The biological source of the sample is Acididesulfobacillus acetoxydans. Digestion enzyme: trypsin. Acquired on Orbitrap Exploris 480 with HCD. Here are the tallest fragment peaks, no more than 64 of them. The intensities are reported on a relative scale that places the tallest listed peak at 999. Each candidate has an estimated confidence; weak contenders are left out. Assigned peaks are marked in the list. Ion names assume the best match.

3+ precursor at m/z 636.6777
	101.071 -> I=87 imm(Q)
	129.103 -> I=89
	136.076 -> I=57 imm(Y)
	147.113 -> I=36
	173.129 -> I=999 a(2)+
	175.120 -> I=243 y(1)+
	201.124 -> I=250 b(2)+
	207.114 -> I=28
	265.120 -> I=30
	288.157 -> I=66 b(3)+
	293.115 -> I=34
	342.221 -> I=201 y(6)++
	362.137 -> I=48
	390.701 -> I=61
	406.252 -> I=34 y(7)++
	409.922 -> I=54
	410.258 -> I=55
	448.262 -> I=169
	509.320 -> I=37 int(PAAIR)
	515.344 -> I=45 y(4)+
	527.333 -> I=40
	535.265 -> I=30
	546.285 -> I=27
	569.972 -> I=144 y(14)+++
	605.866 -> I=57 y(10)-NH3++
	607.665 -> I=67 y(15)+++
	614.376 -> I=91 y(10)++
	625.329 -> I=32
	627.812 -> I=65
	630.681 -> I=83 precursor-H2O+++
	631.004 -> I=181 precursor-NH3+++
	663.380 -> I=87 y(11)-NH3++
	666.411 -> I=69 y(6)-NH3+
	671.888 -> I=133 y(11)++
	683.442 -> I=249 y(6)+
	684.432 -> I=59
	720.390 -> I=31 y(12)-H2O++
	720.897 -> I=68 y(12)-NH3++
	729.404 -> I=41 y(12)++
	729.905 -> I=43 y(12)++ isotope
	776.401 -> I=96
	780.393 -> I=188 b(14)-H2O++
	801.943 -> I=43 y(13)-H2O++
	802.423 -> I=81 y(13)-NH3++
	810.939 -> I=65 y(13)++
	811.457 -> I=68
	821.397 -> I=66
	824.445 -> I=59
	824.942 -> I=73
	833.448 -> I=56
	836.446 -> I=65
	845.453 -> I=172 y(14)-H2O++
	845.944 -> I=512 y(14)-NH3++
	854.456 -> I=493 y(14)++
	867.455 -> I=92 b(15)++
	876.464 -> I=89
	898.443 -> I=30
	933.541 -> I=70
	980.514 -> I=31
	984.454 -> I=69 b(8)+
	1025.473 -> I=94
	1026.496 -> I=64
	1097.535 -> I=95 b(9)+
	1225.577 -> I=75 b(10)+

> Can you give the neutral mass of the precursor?
Applying (m/z − 1.00728) × 3 yields 1907.011 Da.

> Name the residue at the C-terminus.
Residue: arginine (R).

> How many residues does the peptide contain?
Residues: 16.

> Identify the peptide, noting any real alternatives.
SISYDDRFIQPAAIRR
Conf.: firm
Other contenders: none